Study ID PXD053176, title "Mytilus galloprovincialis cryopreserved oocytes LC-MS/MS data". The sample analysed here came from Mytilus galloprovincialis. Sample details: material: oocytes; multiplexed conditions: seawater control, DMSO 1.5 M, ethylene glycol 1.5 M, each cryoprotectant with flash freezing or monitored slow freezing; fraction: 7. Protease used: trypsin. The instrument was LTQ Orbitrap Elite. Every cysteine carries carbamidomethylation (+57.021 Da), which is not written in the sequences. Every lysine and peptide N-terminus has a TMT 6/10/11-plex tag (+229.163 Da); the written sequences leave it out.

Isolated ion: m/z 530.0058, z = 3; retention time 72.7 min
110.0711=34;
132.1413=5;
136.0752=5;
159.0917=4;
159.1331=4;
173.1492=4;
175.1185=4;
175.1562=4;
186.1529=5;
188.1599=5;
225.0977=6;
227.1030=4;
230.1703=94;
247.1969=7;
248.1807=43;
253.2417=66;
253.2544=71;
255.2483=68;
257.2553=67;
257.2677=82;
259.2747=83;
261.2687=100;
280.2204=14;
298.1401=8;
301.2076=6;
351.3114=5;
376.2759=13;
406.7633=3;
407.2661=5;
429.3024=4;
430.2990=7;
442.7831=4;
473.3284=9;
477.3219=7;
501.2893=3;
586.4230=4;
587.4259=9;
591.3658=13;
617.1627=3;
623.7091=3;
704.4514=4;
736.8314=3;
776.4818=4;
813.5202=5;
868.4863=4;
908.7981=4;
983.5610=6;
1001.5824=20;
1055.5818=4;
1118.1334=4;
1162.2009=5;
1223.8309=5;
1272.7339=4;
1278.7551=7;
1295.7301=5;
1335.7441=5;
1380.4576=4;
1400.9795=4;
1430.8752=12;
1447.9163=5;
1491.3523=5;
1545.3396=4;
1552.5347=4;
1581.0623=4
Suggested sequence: KPEALNTK (high, 90%)
Mods: only the fixed ones
Calculated mass: 1586.9964 Da
Error: -0.5 ppm
Backbone bonds with an ion: 6 of 7
Residues the ladder does not order: P2-E3
Ion assignments:
230.1703	intact tag
1001.5824	y7
591.3658	y3
376.2759	y1
587.4259	b1
477.3219	y2
983.5610	y7-18
407.2661	b3(2+)
813.5202	b3
704.4514	y4
442.7831	b4(2+)
501.2893	y7(2+)